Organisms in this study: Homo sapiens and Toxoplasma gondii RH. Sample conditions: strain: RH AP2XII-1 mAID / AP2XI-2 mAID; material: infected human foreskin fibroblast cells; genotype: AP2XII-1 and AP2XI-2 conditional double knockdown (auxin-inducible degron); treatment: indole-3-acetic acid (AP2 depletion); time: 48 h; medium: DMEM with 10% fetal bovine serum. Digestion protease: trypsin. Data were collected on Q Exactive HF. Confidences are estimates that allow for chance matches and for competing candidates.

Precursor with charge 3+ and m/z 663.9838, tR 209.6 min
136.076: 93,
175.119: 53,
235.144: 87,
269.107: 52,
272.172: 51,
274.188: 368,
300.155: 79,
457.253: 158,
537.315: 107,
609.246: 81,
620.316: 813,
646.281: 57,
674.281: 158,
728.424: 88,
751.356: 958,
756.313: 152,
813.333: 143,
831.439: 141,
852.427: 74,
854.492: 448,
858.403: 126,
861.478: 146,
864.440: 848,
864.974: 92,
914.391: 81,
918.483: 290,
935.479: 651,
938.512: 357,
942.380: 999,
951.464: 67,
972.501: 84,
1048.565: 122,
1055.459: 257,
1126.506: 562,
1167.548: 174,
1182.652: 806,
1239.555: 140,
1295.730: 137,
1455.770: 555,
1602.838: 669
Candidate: MHPGDAFGELALMYNAPR (confidence 0.99)
Mods: none
Chemical formula: C88H132N24O25S2
Calculated mass: 1988.9237 Da
Precursor error: +3.0 ppm
Matched intensity: 54%
Cleavages seen: 12 of 17
Protein match: cAMP-dependent protein kinase regulatory subunit (BN1205_089740, A0A0F7UTU3)
Precursor neutral mass: 1988.930 Da
Assigned peaks: b9+ at 942.380, y6+ at 751.356, y7+ at 864.440, y5+ at 620.316, y8+ at 935.479, b11+ at 1126.506, b10+ at 1055.459, y4+ at 457.253, b7+ at 756.313, b8+ at 813.333, y9+ at 1048.565, immonium Y at 136.076, b6+ at 609.246, int. GEL at 300.155, y1+ at 175.119, b2+ at 269.107, y2+ at 272.172